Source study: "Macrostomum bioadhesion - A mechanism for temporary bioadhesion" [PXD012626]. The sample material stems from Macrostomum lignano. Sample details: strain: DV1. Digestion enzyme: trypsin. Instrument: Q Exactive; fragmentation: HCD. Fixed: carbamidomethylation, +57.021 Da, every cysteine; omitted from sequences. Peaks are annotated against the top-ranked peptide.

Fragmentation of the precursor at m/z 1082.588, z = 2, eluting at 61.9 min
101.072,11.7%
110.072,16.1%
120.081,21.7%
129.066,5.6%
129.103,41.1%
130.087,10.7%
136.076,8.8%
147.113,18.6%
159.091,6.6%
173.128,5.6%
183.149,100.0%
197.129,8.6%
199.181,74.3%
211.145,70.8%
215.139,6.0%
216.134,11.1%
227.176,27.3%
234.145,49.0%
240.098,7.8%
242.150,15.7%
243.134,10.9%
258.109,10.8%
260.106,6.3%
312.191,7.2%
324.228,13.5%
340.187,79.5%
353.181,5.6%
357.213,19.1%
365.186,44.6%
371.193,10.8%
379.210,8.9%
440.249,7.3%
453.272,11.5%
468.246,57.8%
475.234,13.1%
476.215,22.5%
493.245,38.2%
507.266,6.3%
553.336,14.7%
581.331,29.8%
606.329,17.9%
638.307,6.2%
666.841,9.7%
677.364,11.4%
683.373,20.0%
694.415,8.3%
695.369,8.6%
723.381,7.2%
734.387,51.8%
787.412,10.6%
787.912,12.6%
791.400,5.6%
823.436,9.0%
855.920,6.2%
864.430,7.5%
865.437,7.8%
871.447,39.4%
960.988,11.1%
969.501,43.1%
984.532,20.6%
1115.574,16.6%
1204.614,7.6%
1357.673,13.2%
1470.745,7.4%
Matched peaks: 147.113 y1 +K | 234.145 y2 +S | 365.186 y3 +M | 493.245 y4 +Q | 606.329 y5 +I | 677.364 y6 +A | 734.387 y7 +G | 871.447 y8 +H | 984.532 y9 +L | 1115.574 y10 +M | 1357.673 y12 +NQ | 1470.745 y13 +L | 864.430 y15++ +EQ | 969.501 y17++ +PL | 227.176 b2 +LI | 324.228 b3 +P | 694.415 b6 +LEQ | 129.103 y1-H2O | 130.087 y1-NH3 | 216.134 y2-H2O | 475.234 y4-H2O | 476.215 y4-NH3 | 791.400 y14-NH3++ | 855.920 y15-NH3++ | 960.988 y17-NH3++ | 199.181 a2 | 129.066 internal GA | 183.149 internal IP-CO | 211.145 internal IP | 215.139 internal LE-CO | 240.098 internal EQ-H2O | 242.150 internal QL | 243.134 internal LE | 258.109 internal EQ | 260.106 internal QM | 340.187 internal PLE | 353.181 internal LEQ-H2O | 371.193 internal LEQ | 379.210 internal LHGA | 453.272 internal IPLE | 468.246 internal PLEQ | 581.331 internal PLEQL | 695.369 internal PLEQLN | 101.072 imm. Q | 110.072 imm. H
Suggested sequence: LIPLEQLNQMLHGAIQMSK
Estimated confidence: 99%
Formula: C95H162N26O27S2 | Monoisotopic mass: 2163.1544 Da | Intensity explained: 85% | Bond coverage: 15 of 18 | Observed mass: 2163.161 Da | Residues whose order the peaks leave open: E5-Q6, N8-Q9